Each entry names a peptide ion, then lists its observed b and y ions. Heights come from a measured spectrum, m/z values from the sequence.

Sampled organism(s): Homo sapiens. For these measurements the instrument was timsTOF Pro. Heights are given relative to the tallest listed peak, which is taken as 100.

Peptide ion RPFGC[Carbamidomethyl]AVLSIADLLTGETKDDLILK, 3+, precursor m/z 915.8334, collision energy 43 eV
254.161 [38] b2
260.197 [67] y2
345.163 [66] b6++
373.281 [57] y3
401.230 [62] b3
451.239 [35] b8++
486.365 [55] y4
494.755 [100] b9++
537.806 [30] y9++
551.297 [54] b10++
566.316 [43] y10++
586.816 [70] b11++
601.392 [58] y5
616.840 [51] y11++
618.282 [30] b5
644.329 [90] b12++
673.382 [55] y12++
689.319 [71] b6
700.871 [16] b13++
716.419 [43] y6
729.924 [26] y13++
757.413 [68] b14++
787.438 [65] y14++
788.387 [32] b7
807.937 [36] b15++
822.956 [35] y15++
836.448 [27] b16++
844.514 [39] y7
879.498 [98] y16++
901.471 [26] b8
923.014 [14] y17++
945.562 [30] y8
951.493 [13] b18++
979.556 [51] y18++
988.503 [79] b9
1073.054 [61] b20++
1074.604 [24] y9
1101.587 [26] b10
1130.568 [27] b21++
1131.626 [39] y10
1144.625 [30] y21++
1187.110 [25] b22++
1232.673 [26] y11
1243.652 [39] b23++
1287.651 [27] b12
1300.194 [61] b24++
1345.757 [27] y12
1614.867 [29] b15

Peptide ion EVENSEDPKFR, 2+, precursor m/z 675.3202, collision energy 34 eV
358.161 [43] b3
547.335 [99] y4
559.236 [79] b5
662.362 [100] y5
878.437 [13] y7
992.480 [43] y8
1121.522 [13] y9

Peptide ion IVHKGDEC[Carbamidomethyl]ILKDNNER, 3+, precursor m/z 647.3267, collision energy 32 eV
304.162 [42] y2
350.219 [52] b3
388.188 [43] y6++
444.730 [43] y7++
470.221 [53] b8++
478.314 [47] b4
501.272 [40] y8++
526.763 [53] b9++
532.247 [57] y4
535.335 [36] b5
581.288 [37] y9++
583.305 [6] b10++
645.809 [72] y10++
647.274 [100] y5
647.353 [23] b11++
650.362 [6] b6
703.322 [23] y11++
704.866 [51] b12++
731.833 [94] y12++
775.369 [70] y6
779.405 [27] b7
795.881 [50] y13++
818.909 [15] b14++
864.410 [55] y14++
883.431 [31] b15++
888.453 [55] y7
939.435 [14] b8
1001.537 [14] y8
1052.519 [28] b9
1165.603 [25] b10

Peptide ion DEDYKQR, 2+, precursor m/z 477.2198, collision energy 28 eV
245.077 [27] b2
303.178 [75] y2
360.104 [100] b3
431.272 [63] y3
594.336 [44] y4
709.363 [82] y5

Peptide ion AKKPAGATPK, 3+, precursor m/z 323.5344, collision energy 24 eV
244.166 [100] y2
345.213 [71] y3
416.250 [74] y4
425.287 [86] b4
473.272 [93] y5
544.309 [40] y6
553.346 [60] b6
624.383 [67] b7
641.362 [85] y7
769.457 [65] y8

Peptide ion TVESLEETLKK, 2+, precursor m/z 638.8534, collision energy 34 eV
201.123 [67] b2
275.208 [47] y2
330.166 [95] b3
388.292 [78] y3
417.198 [11] b4
489.340 [29] y4
530.282 [78] b5
618.382 [58] y5
659.325 [40] b6
747.425 [60] y6
860.509 [94] y7
889.415 [67] b8
947.541 [83] y8
1076.583 [100] y9

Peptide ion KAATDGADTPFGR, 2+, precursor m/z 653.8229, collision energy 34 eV
271.176 [73] b3
476.262 [25] y4
487.251 [73] b5
577.309 [100] y5
692.336 [60] y6
730.337 [23] b8
763.373 [23] y7
820.395 [12] y8
831.384 [24] b9
935.422 [11] y9
1036.469 [96] y10
1107.506 [48] y11

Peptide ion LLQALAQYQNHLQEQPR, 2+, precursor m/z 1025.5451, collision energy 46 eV
272.172 [89] y2
355.234 [46] b3
400.230 [32] y3
426.271 [100] b4
529.273 [37] y4
539.355 [60] b5
610.392 [74] b6
657.331 [59] y5
738.451 [32] b7
770.416 [42] y6
901.514 [33] b8
907.474 [60] y7
1021.517 [49] y8
1029.573 [29] b9
1143.616 [19] b10
1149.576 [42] y9
1280.675 [36] b11
1312.639 [31] y10
1440.698 [30] y11
1511.735 [28] y12

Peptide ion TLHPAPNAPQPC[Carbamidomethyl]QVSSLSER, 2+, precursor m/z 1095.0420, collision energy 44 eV
352.198 [94] b3
520.288 [89] b5
802.421 [100] b8
1027.532 [19] b10
1065.499 [70] y9
1162.552 [21] y10

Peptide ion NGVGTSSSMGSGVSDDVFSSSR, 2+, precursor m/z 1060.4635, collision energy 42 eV
271.140 [100] b3
328.162 [75] b4
349.183 [77] y3
429.209 [13] b5
436.215 [95] y4
516.241 [90] b6
583.283 [42] y5
603.273 [68] b7
690.305 [14] b8
821.346 [29] b9
878.367 [28] b10
912.406 [29] y8
965.399 [25] b11
999.438 [30] y9
1121.489 [67] b13
1155.528 [29] y11
1299.581 [25] y13
1430.622 [13] y14

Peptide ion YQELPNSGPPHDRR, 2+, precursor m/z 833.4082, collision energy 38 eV
292.129 [61] b2
331.220 [21] y2
421.172 [37] b3
446.247 [26] y3
534.256 [63] b4
832.384 [100] b7
834.433 [92] y7
1132.561 [26] y10
1335.596 [54] b12

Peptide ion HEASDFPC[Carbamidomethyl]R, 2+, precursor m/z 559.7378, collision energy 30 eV
267.109 [37] b2
335.150 [17] y2
338.146 [14] b3
425.178 [37] b4
432.202 [31] y3
540.205 [28] b5
579.271 [100] y4
687.273 [46] b6
694.298 [33] y5
781.330 [58] y6
852.367 [65] y7
981.409 [58] y8

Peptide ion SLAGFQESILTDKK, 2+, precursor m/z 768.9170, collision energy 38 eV
272.160 [52] b3
275.208 [71] y2
329.182 [46] b4
390.235 [100] y3
476.250 [15] b5
491.282 [55] y4
604.366 [59] y5
717.451 [69] y6
733.352 [12] b7
804.483 [52] y7
820.384 [28] b8
933.525 [27] y8
1061.584 [58] y9
1208.652 [12] y10
1262.626 [49] b12
1265.674 [26] y11
1336.711 [31] y12

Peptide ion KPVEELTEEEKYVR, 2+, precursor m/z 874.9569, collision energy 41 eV
325.223 [100] b3
696.393 [47] b6
952.473 [40] y7
1053.521 [46] y8
1055.526 [65] b9